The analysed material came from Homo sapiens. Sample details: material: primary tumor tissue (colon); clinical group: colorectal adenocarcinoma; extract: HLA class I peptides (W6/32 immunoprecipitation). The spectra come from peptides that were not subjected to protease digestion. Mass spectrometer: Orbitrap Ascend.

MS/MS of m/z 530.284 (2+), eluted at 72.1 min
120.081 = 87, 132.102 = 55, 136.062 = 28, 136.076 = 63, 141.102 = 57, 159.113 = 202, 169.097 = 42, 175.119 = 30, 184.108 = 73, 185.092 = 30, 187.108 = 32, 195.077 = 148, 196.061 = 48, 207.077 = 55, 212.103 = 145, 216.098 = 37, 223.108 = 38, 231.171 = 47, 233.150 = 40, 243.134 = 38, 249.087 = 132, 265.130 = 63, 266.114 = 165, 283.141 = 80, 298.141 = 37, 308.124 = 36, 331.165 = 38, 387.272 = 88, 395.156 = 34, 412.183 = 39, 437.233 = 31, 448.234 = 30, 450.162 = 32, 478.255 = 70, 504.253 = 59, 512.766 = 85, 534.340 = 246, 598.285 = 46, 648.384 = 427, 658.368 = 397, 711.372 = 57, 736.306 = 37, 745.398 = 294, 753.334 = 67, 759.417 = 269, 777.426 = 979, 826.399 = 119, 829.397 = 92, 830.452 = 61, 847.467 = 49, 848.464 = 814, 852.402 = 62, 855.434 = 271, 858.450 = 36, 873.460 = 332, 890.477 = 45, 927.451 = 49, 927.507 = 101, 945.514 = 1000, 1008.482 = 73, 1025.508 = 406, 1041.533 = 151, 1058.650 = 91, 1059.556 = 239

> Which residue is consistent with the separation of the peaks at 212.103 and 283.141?
Delta = 71.038; match: alanine (A) (residue mass 71.037).

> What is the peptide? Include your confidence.
1. NPAENFRVL (prob. 99%)

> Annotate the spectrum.
132.10 [y1 +L]; 231.17 [y2 +V]; 387.27 [y3 +R]; 534.34 [y4 +F]; 648.38 [y5 +N]; 777.43 [y6 +E]; 848.46 [y7 +A]; 945.51 [y8 +P]; 212.10 [b2 +NP]; 283.14 [b3 +A]; 412.18 [b4 +E]; 829.40 [b7 +NFR]; 759.42 [y6-H2O]; 830.45 [y7-H2O]; 927.51 [y8-H2O]; 195.08 [b2-NH3]; 265.13 [b3-H2O]; 266.11 [b3-NH3]; 395.16 [b4-NH3]; 184.11 [a2]; 1059.56 [parent]; 141.10 [internal PA-CO]; 169.10 [internal PA]; 298.14 [internal PAE]; 120.08 [immonium F]

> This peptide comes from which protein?
X-ray repair cross-complementing protein 5 (XRCC5, P13010), residues 593 to 601.

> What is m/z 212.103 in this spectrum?
The ion at m/z 212.103 is b2, corresponding to the first 2 residues (NP), charge 1+.